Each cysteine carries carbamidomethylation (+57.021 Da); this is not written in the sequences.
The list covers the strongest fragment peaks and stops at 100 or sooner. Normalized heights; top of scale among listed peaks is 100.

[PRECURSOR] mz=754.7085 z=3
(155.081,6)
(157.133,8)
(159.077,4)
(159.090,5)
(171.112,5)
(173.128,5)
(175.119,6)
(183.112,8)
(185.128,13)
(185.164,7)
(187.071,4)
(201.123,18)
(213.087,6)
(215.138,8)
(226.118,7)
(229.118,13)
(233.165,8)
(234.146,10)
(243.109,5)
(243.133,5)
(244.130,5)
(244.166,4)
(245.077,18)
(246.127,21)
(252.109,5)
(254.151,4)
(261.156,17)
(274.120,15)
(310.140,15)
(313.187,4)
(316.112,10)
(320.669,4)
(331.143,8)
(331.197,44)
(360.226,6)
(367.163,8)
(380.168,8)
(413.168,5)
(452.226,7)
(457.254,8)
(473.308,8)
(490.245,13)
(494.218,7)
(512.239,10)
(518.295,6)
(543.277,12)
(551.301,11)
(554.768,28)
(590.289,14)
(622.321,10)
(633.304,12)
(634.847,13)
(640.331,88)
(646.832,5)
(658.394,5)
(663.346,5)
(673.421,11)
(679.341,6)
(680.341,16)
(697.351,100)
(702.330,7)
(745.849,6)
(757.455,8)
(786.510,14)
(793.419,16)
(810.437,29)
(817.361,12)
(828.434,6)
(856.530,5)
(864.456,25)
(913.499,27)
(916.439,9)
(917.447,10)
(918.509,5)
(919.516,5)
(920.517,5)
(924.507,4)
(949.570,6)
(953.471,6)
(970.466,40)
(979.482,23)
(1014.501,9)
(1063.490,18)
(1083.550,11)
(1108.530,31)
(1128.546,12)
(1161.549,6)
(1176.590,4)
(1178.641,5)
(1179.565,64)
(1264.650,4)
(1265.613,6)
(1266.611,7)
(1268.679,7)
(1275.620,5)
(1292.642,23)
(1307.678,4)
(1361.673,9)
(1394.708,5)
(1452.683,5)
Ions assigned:
y_2 234.146
y_3 331.197
y_5 543.277
y_6 640.331
y_6++ 320.669
y_7 697.351
y_8 810.437
y_9 970.466
y_10 1083.550
b_4 452.226
b_5 551.301
b_6 680.341
b_7 793.419
b_8 864.456
b_9 979.482
b_9++ 490.245
b_10 1108.530
b_10++ 554.768
b_11 1179.565
b_11++ 590.289
b_12 1292.642
b_12++ 646.832
b_13 1452.683
y_3-H2O 313.187
y_6-H2O 622.321
y_7-H2O 679.341
y_12-H2O 1265.613
y_12-NH3 1266.611
b_11-H2O 1161.549
b_12-NH3 1275.620
a_12 1264.650
internal GP 155.081
internal LA-CO 157.133
internal AD-CO 159.077
internal IG 171.112
internal SL-CO 173.128
internal SL-H2O 183.112
internal LA 185.128
internal AD 187.071
internal SL 201.123
internal PD 213.087
internal EL-CO 215.138
internal VE 229.118
internal EL 243.133
internal DE 245.077
internal IC-CO 246.127
internal IC 274.120
internal PPD 310.140
internal ADE 316.112
internal CIG 331.143
internal GPPD 367.163
Best hit: NSLHVELADEAICIGPPDPSK
Certainty: secure
Precursor error: +1.7 ppm
Matched intensity: 69%
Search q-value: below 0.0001
Taxon: Aquifex aeolicus
Precursor neutral mass: 2261.104 Da
Order taken from the database: N1-H4, P17-D18, S20-K21

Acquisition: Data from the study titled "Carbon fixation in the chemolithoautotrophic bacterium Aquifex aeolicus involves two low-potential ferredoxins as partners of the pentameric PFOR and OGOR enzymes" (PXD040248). The sample under study is from Aquifex aeolicus. Recorded for this sample: strain: VF5; material: cells; medium: SME mineral medium with thiosulfate under H2/CO2; time: late exponential phase; extract: total protein extract (5% SDS), S-Trap digestion. Proteolytic enzyme: trypsin. Instrument and fragmentation method: Q Exactive, HCD.